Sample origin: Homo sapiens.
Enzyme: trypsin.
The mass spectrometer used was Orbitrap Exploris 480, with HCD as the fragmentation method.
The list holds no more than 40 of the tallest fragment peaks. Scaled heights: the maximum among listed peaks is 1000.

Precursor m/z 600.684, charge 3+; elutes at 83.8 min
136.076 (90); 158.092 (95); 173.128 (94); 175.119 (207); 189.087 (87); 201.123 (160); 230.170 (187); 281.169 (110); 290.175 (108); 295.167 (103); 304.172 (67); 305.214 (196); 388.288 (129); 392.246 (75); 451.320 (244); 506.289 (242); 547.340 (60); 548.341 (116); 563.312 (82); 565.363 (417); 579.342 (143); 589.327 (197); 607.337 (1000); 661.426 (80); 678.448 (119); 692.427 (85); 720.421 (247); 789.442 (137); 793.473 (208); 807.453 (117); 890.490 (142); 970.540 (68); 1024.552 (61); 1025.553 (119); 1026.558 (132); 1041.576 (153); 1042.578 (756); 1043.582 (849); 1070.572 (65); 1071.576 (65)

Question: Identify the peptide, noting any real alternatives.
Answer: [TMTpro]-SNTISTVDLNK[TMTpro] (confidence 0.99)

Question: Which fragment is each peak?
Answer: y1 at 451.320, y2 at 565.363, y3 at 678.448, y4 at 793.473, b1 at 392.246, b2 at 506.289, b3 at 607.337, b4 at 720.421, b5 at 807.453, y2-17 at 548.341, y3-17 at 661.426, b3-18 at 589.327, b5-18 at 789.442, b6-18 at 890.490, a3 at 579.342, a4 at 692.427, internal IS-28 at 173.128, internal ST at 189.087, internal IS at 201.123, tag ion at 305.214